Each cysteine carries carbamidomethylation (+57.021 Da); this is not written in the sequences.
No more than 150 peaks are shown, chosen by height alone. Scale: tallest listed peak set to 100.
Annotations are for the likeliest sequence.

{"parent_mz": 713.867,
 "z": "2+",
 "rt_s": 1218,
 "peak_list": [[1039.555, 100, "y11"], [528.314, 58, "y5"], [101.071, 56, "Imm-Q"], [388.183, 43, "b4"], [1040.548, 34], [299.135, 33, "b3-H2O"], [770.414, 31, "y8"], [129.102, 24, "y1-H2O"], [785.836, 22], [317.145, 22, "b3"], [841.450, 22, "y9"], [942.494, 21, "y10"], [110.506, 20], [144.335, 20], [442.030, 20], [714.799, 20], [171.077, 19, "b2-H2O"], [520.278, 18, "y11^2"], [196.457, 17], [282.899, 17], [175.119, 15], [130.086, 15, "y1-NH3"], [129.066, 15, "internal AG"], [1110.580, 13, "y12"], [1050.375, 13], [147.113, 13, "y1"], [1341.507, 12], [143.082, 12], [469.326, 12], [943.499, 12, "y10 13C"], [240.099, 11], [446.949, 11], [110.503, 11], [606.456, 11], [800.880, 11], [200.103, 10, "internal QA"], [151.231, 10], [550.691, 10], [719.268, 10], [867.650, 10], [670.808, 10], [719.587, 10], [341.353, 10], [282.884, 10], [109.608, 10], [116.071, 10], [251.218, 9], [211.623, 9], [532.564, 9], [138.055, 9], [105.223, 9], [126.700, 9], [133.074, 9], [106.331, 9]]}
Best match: STQAPTAGGQPANVK (prob. 99%)
PTMs: none; Chemical formula: C59H99N19O22; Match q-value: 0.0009; Protein: AT-rich interaction domain 1A (ARID1A, A0A671W504); Species: Sparus aurata; Precursor neutral mass: 1425.719 Da; Order not shown by the fragments: S1-Q3, G8-Q10, P11-V14

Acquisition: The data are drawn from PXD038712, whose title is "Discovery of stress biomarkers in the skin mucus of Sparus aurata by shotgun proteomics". Species of origin: Sparus aurata. Gilthead seabream were exposed to mild and more intense levels of different stressors (overcrowding, repeated net-handling, hypoxia) in triplicate tanks, with four fish per tank sampled. Skin mucus proteomes were profiled by shotgun proteomics to find minimally invasive stress biomarkers and stress-related pathway changes. Sample conditions: material: skin mucus; treatment: hypoxia. Digested with trypsin. These spectra were measured on Q Exactive.